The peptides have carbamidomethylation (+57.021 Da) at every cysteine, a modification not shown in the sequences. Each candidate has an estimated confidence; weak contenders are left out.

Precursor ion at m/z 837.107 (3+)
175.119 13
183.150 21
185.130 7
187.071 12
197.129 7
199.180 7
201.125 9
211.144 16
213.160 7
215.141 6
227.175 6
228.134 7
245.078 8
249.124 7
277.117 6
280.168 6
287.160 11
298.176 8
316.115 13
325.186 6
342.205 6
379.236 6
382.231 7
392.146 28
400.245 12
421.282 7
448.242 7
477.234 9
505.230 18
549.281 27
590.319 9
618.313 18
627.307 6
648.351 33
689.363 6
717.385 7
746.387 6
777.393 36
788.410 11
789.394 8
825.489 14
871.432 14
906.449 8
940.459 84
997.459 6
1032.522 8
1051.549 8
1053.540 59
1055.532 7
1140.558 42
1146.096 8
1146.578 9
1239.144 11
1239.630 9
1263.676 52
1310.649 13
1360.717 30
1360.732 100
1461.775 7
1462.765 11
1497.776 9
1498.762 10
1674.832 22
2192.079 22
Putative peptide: FEDLIVALM[Oxidation]TPPIIYEVTCLR
Conf.: 99%
Mods: oxidation on M9 | Formula: C115H185N25O33S2 | Calculated mass: 2508.3008 Da | Backbone bonds with an ion: 14 of 20 | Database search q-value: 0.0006 | Protein match: Annexin (anxa5b, Q803A1) | Protein positions: 75-95 | Taxon: Danio rerio
Peaks accounted for: 175.119: y(1), 183.150: internal PI-CO, 185.130: internal AL, 199.180: internal LI-CO, 201.125: internal VT, 211.144: internal PI, 213.160: internal IV, 227.175: internal LI, 245.078: internal ED, 249.124: a(2), 277.117: b(2), 342.205: internal DLI, 392.146: b(3), 421.282: internal PPII, 477.234: a(4), 505.230: b(4), 549.281: y(4), 590.319: a(5), 618.313: b(5), 648.351: y(5), 717.385: b(6), 777.393: y(6), 940.459: y(7), 1053.540: y(8), 1263.676: y(10), 1360.732: y(11), 1461.775: y(12)

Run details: The biological source of the sample is Danio rerio. The study asks how Notch signaling affects bone regeneration after mandibular injury in zebrafish, using pharmacological Notch inhibition and conditional transgenic Notch stimulation. Proteomics of the regenerating mandible tissue was used to examine how Notch shapes the metabolic landscape of the callus. Sample details: material: regenerating mandible tissue. The enzyme used for digestion was trypsin. Instrument = Q Exactive HF. Multiply charged fragments may be listed at their singly charged m/z, since the data were charge-deconvoluted.